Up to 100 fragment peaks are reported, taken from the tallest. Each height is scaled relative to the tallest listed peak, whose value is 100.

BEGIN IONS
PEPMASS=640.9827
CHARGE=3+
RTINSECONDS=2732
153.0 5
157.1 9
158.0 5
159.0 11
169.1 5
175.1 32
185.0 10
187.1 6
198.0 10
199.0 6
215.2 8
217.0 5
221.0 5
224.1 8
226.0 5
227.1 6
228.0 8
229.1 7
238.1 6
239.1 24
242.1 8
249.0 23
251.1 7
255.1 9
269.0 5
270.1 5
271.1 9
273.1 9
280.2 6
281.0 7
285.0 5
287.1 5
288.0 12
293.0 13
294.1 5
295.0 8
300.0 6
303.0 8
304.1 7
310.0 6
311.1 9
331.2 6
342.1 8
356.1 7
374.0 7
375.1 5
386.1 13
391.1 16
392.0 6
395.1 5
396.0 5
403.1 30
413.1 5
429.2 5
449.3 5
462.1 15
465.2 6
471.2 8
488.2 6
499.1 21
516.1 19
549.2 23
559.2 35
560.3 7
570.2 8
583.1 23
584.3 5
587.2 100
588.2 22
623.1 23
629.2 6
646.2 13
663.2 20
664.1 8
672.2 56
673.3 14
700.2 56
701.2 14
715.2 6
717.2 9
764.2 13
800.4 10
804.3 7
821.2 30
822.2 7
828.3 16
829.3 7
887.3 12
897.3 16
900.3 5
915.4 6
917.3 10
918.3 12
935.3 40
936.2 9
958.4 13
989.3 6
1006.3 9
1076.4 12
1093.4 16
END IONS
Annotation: y1+ = 175.1 | y3+ = 391.1 | y4+ = 462.1 | y5+ = 549.2 | y6+ = 663.2 | y7+ = 764.2 | y8+ = 821.2 | y9+ = 935.3 | y10+ = 1006.3 | y11+ = 1093.4 | b2+ = 288.0 | b3+ = 403.1 | b4+ = 516.1 | b5+ = 587.2 | b6+ = 700.2 | b7+ = 828.3 | b8+ = 915.4 | y1-H2O+ = 157.1 | y2-NH3+ = 287.1 | y3-NH3+ = 374.0 | y6-NH3+ = 646.2 | y8-NH3+ = 804.3 | y9-H2O+ = 917.3 | y9-NH3+ = 918.3 | y10-NH3+ = 989.3 | y11-NH3+ = 1076.4 | b3-NH3+ = 386.1 | b4-NH3+ = 499.1 | b8-H2O+ = 897.3 | a5+ = 559.2 | a6+ = 672.2 | b5-NH3+ or b11-H2O++ = 570.2 | a7+ or b16-H2O++ = 800.4 | b5+ isotope = 588.2 | y6+ isotope = 664.1 | b6+ isotope = 701.2 | y8+ isotope = 822.2 | b7+ isotope = 829.3 | y9+ isotope = 936.2
Top hit: MRDLALQSANGTNSASER
Probability correct: 99%
Chemical formula: C75H129N27O30S
Calculated mass: 1919.9119 Da
Mass error: +7.5 ppm
Matched intensity: 60%
Measured neutral mass: 1919.926 Da
Order taken from the database: M1-R2, S16-E17

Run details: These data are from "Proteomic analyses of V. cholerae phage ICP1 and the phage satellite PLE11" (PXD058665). Species in the dataset: Vibrio cholerae O1 biovar El Tor str. N16961 and Vibrio phage ICP1_2006_E. Experimental condition: strain: ICP1_2006_Dha_E deltaCRISPR deltacas2-3; material: purified ICP1 virions; genotype: PLE-negative host; treatment: infection with ICP1_2006_Dha_E deltaCRISPR deltacas2-3 at MOI 2.5. The proteins had been digested by trypsin. Which instrument and fragmentation? Orbitrap Fusion Lumos and HCD. Fragment tolerance: 0.5 m/z.